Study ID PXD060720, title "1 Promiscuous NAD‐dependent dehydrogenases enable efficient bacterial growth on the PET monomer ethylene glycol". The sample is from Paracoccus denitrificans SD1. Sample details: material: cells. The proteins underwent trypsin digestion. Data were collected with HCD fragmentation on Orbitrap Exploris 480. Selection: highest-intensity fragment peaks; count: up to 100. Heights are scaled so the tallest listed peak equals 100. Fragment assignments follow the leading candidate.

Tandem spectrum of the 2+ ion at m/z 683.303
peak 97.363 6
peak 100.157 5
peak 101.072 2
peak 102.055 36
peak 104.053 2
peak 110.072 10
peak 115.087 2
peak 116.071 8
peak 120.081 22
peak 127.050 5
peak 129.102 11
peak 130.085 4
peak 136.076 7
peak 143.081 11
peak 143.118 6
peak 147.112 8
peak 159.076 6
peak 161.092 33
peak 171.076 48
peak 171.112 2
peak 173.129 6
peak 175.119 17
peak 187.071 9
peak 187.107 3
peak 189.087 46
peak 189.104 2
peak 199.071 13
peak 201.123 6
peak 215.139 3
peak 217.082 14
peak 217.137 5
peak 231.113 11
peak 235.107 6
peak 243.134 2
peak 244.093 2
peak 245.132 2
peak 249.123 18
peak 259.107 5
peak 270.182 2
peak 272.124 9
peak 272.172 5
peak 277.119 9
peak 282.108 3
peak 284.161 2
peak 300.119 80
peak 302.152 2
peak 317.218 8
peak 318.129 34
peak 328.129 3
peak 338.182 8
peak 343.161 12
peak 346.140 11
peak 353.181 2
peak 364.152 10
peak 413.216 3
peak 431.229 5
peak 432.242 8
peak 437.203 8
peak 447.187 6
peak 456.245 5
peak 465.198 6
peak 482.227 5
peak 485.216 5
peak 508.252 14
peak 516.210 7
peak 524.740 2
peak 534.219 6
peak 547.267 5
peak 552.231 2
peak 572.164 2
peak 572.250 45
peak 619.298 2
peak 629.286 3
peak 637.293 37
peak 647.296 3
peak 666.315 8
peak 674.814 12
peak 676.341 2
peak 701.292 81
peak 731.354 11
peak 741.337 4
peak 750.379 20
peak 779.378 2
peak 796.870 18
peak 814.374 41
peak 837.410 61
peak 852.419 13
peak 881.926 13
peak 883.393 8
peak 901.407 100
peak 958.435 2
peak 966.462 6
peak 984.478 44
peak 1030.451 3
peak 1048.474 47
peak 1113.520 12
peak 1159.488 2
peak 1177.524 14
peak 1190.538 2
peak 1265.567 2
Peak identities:
175.12	y1 +R
338.18	y2 +Y
485.22	y3 +M[Oxidation]
572.25	y4 +S
701.29	y5 +E
814.37	y6 +I
901.41	y7 +S
1048.47	y8 +F
524.74	y8^2
1177.52	y9 +E
189.09	b2 +TS
318.13	b3 +E
465.20	b4 +F
552.23	b5 +S
508.25	y4-CH4SO
637.29	y5-CH4SO
750.38	y6-CH4SO
837.41	y7-CH4SO
883.39	y7-H2O
984.48	y8-CH4SO
1113.52	y9-CH4SO
171.08	b2-H2O
300.12	b3-H2O
447.19	b4-H2O
534.22	b5-H2O
647.30	b6-H2O
161.09	a2
437.20	a4
173.13	SI-CO internal
199.07	SE-H2O internal
201.12	SI internal
215.14	IE-CO internal
217.08	SE internal
235.11	FS internal
243.13	IE internal
249.12	EF-CO internal
259.11	EF-H2O internal
277.12	EF internal
346.14	SEF-H2O internal
364.15	SEF internal
102.06	imm. E
104.05	imm. M
120.08	imm. F
136.08	imm. Y
Sequences that fit:
- TSEFSIESM[Oxidation]YR 99%
Calculated mass: 1364.5918 Da; Matched intensity: 76%; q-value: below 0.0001; Protein: Periplasmic binding protein (Pden_2980, A1B6B9); Residues: 155-165; Species: Paracoccus denitrificans; Precursor neutral mass: 1364.591 Da; Order not shown by the fragments: T1-S2